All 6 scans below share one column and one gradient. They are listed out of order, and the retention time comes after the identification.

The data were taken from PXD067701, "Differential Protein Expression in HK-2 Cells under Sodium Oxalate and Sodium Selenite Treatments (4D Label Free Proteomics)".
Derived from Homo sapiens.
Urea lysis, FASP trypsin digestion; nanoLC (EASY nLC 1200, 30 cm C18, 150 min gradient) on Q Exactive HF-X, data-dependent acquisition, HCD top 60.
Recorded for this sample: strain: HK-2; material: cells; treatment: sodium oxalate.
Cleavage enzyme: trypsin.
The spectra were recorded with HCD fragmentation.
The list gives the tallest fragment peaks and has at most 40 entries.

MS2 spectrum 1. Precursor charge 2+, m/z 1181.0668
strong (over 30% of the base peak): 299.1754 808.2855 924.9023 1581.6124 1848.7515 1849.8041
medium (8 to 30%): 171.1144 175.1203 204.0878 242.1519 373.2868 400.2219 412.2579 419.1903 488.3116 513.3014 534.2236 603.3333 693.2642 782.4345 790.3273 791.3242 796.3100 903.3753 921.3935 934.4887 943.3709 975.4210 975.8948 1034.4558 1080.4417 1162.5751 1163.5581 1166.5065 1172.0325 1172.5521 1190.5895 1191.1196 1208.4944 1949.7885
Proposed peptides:
- GLQLTPGIGGMQQHFFDDEDR	near certain
Marked peaks: 171.1144: b2; 175.1203: y1; 242.1519: int. LQ; 299.1754: b3; 412.2579: b4; 419.1903: y3; 513.3014: b5; 534.2236: y4; 791.3242: y13²⁺; 796.3100: y6; 924.9023: y16²⁺; 943.3709: y7; 975.4210: y17²⁺; 1080.4417: y8; 1172.0325: prec-H2O²⁺; 1172.5521: prec-NH3²⁺; 1208.4944: y9; 1581.6124: y13
Recorded at 85.5 min

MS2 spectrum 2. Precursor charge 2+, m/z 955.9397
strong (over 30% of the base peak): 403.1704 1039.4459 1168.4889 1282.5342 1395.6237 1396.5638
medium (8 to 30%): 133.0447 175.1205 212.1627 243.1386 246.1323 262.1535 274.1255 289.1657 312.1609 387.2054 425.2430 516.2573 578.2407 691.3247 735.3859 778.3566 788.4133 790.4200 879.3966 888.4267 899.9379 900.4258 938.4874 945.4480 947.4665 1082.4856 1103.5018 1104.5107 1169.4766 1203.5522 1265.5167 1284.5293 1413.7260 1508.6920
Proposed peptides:
- LEC(+57.02)LLNEC(+57.02)TSLC(+57.02)ENR	near certain
Marked peaks: 133.0447: Imm-C(cam); 175.1205: y1; 243.1386: b2; 246.1323: int. C(+57.02)L-CO; 274.1255: int. C(+57.02)L; 289.1657: y2; 403.1704: b3; 516.2573: b4; 578.2407: y4; 691.3247: y5; 778.3566: y6; 879.3966: y7; 1039.4459: y8; 1168.4889: y9; 1265.5167: y10-NH3; 1282.5342: y10; 1395.6237: y11; 1508.6920: y12
Recorded at 45.3 min

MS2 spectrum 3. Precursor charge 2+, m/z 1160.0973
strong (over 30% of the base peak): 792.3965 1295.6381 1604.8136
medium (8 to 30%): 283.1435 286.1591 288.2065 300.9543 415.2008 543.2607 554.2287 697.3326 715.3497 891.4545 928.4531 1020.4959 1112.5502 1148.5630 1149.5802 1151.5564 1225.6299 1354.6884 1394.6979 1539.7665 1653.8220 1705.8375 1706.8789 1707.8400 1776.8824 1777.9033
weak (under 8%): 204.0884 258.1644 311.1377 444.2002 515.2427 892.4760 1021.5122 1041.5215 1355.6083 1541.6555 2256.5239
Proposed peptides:
- VWEQATPLVFQEVPYEDIR	very likely
Marked peaks: 258.1644: a2; 286.1591: b2; 288.2065: y2; 415.2008: b3; 515.2427: y4-NH3; 543.2607: b4; 697.3326: b6-H2O; 715.3497: b6; 792.3965: y6; 891.4545: y7; 1020.4959: y8; 1148.5630: y9; 1151.5564: prec-NH3²⁺; 1295.6381: y10; 1394.6979: y11; 1604.8136: y13; 1776.8824: y15
Recorded at 123.4 min

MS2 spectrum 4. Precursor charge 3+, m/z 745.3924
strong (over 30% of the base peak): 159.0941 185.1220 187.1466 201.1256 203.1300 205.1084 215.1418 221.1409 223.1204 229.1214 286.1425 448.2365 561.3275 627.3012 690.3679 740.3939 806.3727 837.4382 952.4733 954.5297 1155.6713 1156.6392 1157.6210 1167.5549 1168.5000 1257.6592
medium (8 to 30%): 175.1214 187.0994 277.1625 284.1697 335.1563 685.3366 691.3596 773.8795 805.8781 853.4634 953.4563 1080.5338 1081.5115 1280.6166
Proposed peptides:
- TLPSWGQALLSQDFELLC(+57.02)R	near certain
Marked peaks: 159.0941: Imm-W; 175.1214: y1; 187.1466: a2; 215.1418: b2; 335.1563: y2; 448.2365: y3; 561.3275: y4; 627.3012: int. PSWGQA; 690.3679: y5; 837.4382: y6; 952.4733: y7; 953.4563: y16-NH3²⁺; 954.5297: b9; 1080.5338: y8; 1167.5549: y9; 1280.6166: y10
Recorded at 141.0 min

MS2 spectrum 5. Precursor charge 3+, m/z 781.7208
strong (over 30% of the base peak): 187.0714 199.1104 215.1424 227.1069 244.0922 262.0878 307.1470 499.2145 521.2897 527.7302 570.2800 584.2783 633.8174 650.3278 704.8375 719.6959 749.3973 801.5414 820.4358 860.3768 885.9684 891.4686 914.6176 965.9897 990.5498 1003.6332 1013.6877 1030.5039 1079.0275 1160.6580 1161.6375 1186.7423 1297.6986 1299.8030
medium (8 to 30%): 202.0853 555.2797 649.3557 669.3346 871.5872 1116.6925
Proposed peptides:
- ADPEC(+57.02)C(+57.02)SILHGLVAAVETLC(+57.02)K	near certain
Marked peaks: 187.0714: b2; 307.1470: y2; 521.2897: y4; 649.3557: y12²⁺; 650.3278: y5; 719.6959: y19³⁺; 749.3973: y6; 820.4358: y7; 885.9684: y16²⁺; 891.4686: y8; 965.9897: y17²⁺; 990.5498: y9; 1030.5039: y18²⁺; 1079.0275: y19²⁺; 1160.6580: y11; 1297.6986: y12
Recorded at 139.7 min

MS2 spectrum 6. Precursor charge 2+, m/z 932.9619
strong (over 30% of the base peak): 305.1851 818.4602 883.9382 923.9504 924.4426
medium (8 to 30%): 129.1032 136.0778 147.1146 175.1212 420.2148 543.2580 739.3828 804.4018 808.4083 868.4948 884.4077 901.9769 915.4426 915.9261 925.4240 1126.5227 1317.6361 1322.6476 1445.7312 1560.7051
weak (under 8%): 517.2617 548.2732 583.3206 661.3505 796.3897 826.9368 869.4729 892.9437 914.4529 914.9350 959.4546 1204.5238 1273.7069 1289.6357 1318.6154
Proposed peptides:
- QEREPVGTC(+57.02)FLQDGTK	near certain
Marked peaks: 129.1032: y1-H2O; 147.1146: y1; 305.1851: y3; 420.2148: y4; 543.2580: b4; 548.2732: y5; 661.3505: y6; 739.3828: b6; 796.3897: b7; 804.4018: y14²⁺; 808.4083: y7; 923.9504: prec-H2O²⁺; 924.4426: prec-NH3²⁺; 1126.5227: y10; 1204.5238: b10; 1289.6357: a11; 1317.6361: b11; 1322.6476: y12; 1560.7051: b13
Recorded at 25.4 min